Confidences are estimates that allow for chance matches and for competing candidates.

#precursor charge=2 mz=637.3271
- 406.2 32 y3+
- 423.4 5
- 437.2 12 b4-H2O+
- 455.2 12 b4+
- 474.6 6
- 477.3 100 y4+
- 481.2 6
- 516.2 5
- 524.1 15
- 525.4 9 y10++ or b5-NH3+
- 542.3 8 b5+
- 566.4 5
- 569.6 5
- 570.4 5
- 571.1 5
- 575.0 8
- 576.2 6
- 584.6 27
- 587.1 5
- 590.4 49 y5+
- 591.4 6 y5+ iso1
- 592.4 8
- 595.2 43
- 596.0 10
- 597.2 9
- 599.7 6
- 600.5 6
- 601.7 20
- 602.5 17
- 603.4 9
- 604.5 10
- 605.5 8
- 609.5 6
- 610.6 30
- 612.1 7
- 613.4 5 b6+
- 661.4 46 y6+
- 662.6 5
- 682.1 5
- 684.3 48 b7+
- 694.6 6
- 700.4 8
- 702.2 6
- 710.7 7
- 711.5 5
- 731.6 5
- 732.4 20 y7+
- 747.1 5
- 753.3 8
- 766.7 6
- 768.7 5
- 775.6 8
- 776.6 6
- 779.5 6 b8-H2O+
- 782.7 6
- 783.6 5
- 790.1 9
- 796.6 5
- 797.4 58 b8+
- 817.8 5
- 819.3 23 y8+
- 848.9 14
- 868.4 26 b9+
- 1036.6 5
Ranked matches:
1. (pyro)-QLTESAAIAC(cam)VK (0.99)
PTMs: cyclisation to pyroglutamate on the N-terminus and carbamidomethylation on C10
Chemical formula: C54H92N14O19S
Precursor error: +1.0 ppm
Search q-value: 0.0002
Order taken from the database: Q1-E4, C10-K12

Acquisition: Organisms in this study: Mus musculus and Rattus norvegicus. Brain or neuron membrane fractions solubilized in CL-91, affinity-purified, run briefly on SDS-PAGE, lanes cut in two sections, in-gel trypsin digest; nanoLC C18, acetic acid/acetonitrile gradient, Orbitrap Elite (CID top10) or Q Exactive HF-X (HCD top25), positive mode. Conditions of this sample: material: brain membrane fraction; treatment: affinity purification with anti-GBRA1; method: Orbitrap Elite, CID top10. The digesting enzyme was trypsin. Low-resolution MS/MS; allow 0.5 m/z on fragment masses.